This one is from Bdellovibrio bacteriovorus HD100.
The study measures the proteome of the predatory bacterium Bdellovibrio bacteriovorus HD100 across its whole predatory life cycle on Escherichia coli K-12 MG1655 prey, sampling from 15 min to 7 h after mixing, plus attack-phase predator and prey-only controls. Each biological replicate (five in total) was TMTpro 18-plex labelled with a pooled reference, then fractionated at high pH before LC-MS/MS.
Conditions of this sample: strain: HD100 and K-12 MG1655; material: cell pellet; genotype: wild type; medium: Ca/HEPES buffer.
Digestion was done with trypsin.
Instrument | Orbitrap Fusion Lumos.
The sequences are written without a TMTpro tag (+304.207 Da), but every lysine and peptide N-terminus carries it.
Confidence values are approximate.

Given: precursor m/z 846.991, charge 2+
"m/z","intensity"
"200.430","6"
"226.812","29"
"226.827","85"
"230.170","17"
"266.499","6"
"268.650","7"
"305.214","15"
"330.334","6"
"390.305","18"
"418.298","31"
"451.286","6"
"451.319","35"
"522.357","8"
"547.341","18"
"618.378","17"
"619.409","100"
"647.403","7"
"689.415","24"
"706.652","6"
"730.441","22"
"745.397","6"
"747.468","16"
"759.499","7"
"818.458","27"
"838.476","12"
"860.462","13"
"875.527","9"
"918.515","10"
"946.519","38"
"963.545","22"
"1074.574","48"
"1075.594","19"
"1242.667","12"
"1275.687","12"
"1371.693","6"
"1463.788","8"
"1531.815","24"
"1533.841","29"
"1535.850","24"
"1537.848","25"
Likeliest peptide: IEAAEQQPAK (confidence 0.99)
PTMs: only the fixed ones
Molecular formula: C62[13C]14H127N15[15N]4O23
Theoretical neutral mass: 1691.9703 Da
Intensity explained: 57%
Protein's organism: Bdellovibrio bacteriovorus
Precursor neutral mass: 1691.967 Da
Residues whose order the peaks leave open: none
Marked peaks:
451.32  y1
522.36  y2
619.41  y3
747.47  y4
875.53  y5
1275.69  y9
418.30  b1
547.34  b2
618.38  b3
689.42  b4
818.46  b5
946.52  b6
1074.57  b7
1242.67  b9
730.44  y4-NH3
390.31  a1
918.52  a6
838.48  precursor-NH3 2+
305.21  cleaved tag